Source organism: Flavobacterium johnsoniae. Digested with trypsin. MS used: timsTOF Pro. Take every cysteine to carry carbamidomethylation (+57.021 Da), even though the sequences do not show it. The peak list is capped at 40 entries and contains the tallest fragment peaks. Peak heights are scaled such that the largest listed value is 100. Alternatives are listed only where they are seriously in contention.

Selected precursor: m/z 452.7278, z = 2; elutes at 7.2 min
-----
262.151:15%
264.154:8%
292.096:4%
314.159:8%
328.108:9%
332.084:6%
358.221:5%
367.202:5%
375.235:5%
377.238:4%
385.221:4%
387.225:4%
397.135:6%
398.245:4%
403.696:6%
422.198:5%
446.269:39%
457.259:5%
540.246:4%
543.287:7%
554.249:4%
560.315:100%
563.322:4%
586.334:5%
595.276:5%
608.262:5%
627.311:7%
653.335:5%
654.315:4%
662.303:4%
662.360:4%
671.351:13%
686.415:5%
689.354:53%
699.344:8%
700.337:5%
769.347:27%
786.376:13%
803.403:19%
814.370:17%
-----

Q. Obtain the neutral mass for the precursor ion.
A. Multiplying (m/z − 1.00728) by 2 gives a neutral mass of 903.441 Da.

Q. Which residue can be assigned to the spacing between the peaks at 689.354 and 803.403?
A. gap=114.049; residue=asparagine (N); residue mass=114.043

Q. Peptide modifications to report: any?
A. No.

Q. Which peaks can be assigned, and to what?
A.
  560.315 y5
  689.354 y6
  446.269 y4
  803.403 y7
  262.151 y2
  786.376 y7-NH3
  671.351 y6-H2O
  543.287 y5-NH3
  375.235 y3

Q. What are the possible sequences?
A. TNENALSR, 99%

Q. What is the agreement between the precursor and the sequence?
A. Theoretical m/z 452.7278; mass error 0.0 ppm.

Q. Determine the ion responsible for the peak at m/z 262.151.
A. Ion: y2. m/z: 262.151. Corresponds to the last 2 residues (SR), charge 1+.

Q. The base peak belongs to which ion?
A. m/z: 560.315 | Ion: y5 | Description: the last 5 residues (NALSR), charge 1+